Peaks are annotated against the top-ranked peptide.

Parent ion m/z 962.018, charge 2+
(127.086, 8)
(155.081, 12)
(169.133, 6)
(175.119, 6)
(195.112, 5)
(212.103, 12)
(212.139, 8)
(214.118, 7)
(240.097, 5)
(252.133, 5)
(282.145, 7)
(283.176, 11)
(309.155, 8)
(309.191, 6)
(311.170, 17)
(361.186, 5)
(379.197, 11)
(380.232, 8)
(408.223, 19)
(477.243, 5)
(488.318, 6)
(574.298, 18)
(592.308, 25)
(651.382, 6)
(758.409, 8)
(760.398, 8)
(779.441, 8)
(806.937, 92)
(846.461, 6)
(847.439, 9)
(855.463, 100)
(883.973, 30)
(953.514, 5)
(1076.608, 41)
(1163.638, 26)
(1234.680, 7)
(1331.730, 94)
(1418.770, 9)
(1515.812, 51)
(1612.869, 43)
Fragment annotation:
- y1, 175.119
- y4, 488.318
- y5, 651.382
- y6, 779.441
- y9, 1076.608
- y10, 1163.638
- y11, 1234.680
- y12, 1331.730
- y13, 1418.770
- y14, 1515.812
- y14 2+, 758.409
- y15, 1612.869
- y15 2+, 806.937
- y16 2+, 855.463
- y17 2+, 883.973
- b3, 214.118
- b4, 311.170
- b5, 408.223
- b7, 592.308
- b9, 760.398
- y16-H2O 2+, 846.461
- b7-H2O, 574.298
- a4, 283.176
- p-NH3 2+, 953.514
- int GP-CO, 127.086
- int GP, 155.081
- int PP, 195.112
- int GGP, 212.103
- int GPP, 252.133
- int PPS, 282.145
- int GGPP, 309.155
- int PPPS, 379.197
Call: VGGPPPSPASPSIQYSILR (high)
Chemical formula: C87H139N23O26
Calculated mass: 1922.0262 Da
Explained intensity: 93%
Bonds covered: 13 of 18
Source protein: Reticulon-1 (RTN1, Q16799)
Taxon: Homo sapiens
Order not shown by the fragments: V1-G2, P11-I13, S16-L18

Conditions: Species of origin: Homo sapiens. Precursors were fragmented using HCD.